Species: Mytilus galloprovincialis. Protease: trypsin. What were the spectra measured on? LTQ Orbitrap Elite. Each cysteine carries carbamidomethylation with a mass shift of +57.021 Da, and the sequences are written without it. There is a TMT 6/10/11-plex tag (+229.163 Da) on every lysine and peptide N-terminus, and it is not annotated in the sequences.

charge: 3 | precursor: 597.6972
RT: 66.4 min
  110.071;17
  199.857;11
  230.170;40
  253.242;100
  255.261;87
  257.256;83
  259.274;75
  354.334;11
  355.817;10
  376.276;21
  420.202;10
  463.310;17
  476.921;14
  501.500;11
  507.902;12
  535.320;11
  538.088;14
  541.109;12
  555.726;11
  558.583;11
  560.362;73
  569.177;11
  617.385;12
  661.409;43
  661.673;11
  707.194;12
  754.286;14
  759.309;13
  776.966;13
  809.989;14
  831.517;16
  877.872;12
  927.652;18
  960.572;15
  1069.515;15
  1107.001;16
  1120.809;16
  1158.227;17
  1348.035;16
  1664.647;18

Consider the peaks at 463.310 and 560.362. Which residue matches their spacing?
Gap 97.052: proline (P), residue mass 97.053.

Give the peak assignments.
230.17 = cleaved tag | 376.28 = y1 | 463.31 = y2 | 560.36 = y3 | 661.41 = y4 | 831.52 = y6 | 960.57 = b4

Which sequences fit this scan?
KVCNAVTPSK 99%